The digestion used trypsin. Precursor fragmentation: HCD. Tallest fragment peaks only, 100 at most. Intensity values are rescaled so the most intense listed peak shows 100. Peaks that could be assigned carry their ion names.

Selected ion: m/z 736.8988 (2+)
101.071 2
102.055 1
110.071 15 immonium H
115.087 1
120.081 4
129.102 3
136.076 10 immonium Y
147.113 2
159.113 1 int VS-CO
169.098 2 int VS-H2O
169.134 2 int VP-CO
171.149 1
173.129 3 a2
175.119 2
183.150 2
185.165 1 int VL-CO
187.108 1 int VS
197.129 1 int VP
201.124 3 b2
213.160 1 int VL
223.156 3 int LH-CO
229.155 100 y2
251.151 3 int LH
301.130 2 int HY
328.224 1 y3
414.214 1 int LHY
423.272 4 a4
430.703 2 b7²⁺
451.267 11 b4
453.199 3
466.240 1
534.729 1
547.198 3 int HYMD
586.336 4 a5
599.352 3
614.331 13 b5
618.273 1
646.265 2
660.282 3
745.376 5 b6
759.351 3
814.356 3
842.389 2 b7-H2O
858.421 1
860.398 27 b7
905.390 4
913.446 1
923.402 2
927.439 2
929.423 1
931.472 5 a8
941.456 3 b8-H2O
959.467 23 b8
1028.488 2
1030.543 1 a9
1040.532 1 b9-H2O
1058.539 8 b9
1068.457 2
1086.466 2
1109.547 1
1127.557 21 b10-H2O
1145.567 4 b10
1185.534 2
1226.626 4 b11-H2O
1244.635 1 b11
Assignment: TVLHYMDVVSVPL
Match confidence: high, 99%
PTMs: none
Elemental formula: C68H109N15O19S
Mass error: +5.8 ppm
Cleavages seen: 9 of 12
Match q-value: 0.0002
Peptide ends: one end was not made by the enzyme
Residues whose order the peaks leave open: T1-V2, L3-H4, P12-L13